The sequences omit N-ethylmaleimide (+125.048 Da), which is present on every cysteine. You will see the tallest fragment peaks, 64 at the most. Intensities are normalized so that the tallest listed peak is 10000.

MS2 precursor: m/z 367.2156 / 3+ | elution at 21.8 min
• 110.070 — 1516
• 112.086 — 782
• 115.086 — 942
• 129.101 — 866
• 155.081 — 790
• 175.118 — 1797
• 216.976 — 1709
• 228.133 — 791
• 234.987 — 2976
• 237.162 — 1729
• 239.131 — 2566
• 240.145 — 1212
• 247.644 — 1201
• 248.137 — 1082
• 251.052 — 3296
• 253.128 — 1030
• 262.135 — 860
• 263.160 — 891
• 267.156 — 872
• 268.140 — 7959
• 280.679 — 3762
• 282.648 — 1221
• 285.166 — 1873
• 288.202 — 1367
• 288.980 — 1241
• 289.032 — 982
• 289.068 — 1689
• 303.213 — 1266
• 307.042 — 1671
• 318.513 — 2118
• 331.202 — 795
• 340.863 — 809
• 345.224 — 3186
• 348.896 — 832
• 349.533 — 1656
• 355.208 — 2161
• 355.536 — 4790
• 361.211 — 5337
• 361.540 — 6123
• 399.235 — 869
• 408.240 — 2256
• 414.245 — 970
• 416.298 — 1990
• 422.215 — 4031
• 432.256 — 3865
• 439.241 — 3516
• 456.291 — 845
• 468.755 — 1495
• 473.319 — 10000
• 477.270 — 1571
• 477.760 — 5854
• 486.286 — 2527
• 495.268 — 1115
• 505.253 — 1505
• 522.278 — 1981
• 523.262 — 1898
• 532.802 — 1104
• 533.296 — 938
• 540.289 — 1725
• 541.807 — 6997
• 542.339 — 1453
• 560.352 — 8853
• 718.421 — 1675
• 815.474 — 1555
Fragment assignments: 112.086 -> R-NH3 immonium, 129.101 -> y1-H2O, 155.081 -> internal PG, 237.162 -> y4²⁺, 240.145 -> y7³⁺, 262.135 -> b5-NH3²⁺, 267.156 -> b2-H2O, 268.140 -> b2-NH3, 280.679 -> y5²⁺, 285.166 -> b2, 303.213 -> y2, 331.202 -> y6²⁺, 361.211 -> parent-H2O³⁺, 361.540 -> parent-NH3³⁺, 399.235 -> y8-H2O²⁺, 408.240 -> y8²⁺, 414.245 -> internal SGLR, 416.298 -> y3, 422.215 -> b4-NH3, 439.241 -> b4, 456.291 -> y4-NH3, 468.755 -> b9-NH3²⁺, 473.319 -> y4, 477.270 -> b9²⁺, 486.286 -> y9²⁺, 522.278 -> b5-H2O, 523.262 -> b5-NH3, 540.289 -> b5, 542.339 -> y5-H2O, 560.352 -> y5, 718.421 -> y7, 815.474 -> y8
Top hit: QRPGTSGLRK, very strong
PTMs: none
Calculated mass: 1098.6258 Da
Precursor mass error: -0.7 ppm
Intensity explained: 56%
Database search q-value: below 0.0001
Cleavage: one end was not made by the enzyme
Order not shown by the fragments: none

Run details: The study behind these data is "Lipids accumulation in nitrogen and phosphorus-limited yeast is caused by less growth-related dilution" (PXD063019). Species in the dataset: Yarrowia lipolytica and Rhodotorula toruloides. Conditions of this sample: strain: IFO0880; material: cells; method: label-free data-dependent acquisition, Orbitrap Fusion Lumos. Protein cleavage by trypsin. Peptides were fragmented with HCD.